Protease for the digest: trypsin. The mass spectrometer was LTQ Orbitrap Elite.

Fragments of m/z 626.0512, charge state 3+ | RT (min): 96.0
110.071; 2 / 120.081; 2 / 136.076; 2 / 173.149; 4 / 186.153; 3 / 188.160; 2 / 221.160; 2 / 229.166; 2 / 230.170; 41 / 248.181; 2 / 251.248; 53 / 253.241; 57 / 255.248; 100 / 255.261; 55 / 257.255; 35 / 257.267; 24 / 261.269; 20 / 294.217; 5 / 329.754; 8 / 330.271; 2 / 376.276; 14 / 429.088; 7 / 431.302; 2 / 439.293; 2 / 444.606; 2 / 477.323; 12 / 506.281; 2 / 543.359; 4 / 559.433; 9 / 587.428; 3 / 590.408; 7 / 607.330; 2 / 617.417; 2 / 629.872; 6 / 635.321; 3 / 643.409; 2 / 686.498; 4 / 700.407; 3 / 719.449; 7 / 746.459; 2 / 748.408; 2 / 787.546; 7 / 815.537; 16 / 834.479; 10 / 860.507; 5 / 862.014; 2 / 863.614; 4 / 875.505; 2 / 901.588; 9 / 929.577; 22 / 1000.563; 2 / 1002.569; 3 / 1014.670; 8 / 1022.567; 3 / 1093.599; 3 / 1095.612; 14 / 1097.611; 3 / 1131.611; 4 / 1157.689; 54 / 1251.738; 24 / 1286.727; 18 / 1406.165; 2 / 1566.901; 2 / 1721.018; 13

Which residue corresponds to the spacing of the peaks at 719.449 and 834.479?
The gap equals 115.030 and corresponds to aspartate (D), which has a residue mass of 115.027.

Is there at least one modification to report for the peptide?
Yes, it bears a TMT 6/10/11-plex tag on the N-terminus, a TMT 6/10/11-plex tag on K1 and a TMT 6/10/11-plex tag on K10.

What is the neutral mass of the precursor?
1875.132 Da. Working: subtract the proton mass 1.00728 from the m/z, then multiply by 3.

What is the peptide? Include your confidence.
[TMT6plex]-K[TMT6plex]VENLDELTK[TMT6plex] [99%]

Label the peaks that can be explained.
1157.69 = b6, 230.17 = tag ion, 929.58 = b4, 1286.73 = b7, 815.54 = b3, 376.28 = y1, 477.32 = y2, 834.48 = y5, 559.43 = a1, 901.59 = a4, 787.55 = a3, 590.41 = y3, 719.45 = y4, 294.22 = b1 2+, 686.50 = b2, 587.43 = b1, 700.41 = b8 2+

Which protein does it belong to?
Protein phosphatase 1 regulatory subunit 7 (A0A3Q2CEA5), residues 141 to 150; number of other genes with the same peptide: 1.

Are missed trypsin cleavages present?
The sequence shows 1: after K1.

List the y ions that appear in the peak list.
y1, y2, y3, y4 and y5.